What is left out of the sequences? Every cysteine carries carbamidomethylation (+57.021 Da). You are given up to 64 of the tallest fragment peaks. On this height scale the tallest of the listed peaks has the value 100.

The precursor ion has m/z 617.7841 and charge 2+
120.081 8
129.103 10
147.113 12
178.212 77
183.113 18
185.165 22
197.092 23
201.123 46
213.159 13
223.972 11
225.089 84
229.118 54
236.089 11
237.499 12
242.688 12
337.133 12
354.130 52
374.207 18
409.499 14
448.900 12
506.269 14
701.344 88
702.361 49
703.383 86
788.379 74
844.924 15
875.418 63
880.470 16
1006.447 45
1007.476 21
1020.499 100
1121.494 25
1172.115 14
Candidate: LDMSSPEDNVK [99%]
Precursor mass error: -0.9 ppm
Explained intensity: 37%
Bond coverage: 6 of 10
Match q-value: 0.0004
Protein match: Uncharacterized protein LOC113494676 isoform X1 (LOC113494676, A0A7E5VKP1)
Organism: Trichoplusia ni
Measured neutral mass: 1233.554 Da
Residues the ladder does not order: P6-V10
Fragment ions: 701.344 -> y6 | 788.379 -> y7 | 875.418 -> y8 | 229.118 -> b2 | 201.123 -> a2 | 1006.447 -> y9 | 1121.494 -> y10 | 147.113 -> y1 | 129.103 -> y1-H2O

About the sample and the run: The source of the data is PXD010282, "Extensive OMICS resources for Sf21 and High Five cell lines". Organisms in this study: Spodoptera frugiperda and Trichoplusia ni. Recorded for this sample: strain: High Five; material: cells; extract: tryptic peptides, high pH reversed-phase prefractionated; method: MaxQuant Andromeda peak list, HCD FTMS. The protease used was trypsin. Processing: isotope clusters collapsed and converted to charge 1; other peaks left as measured.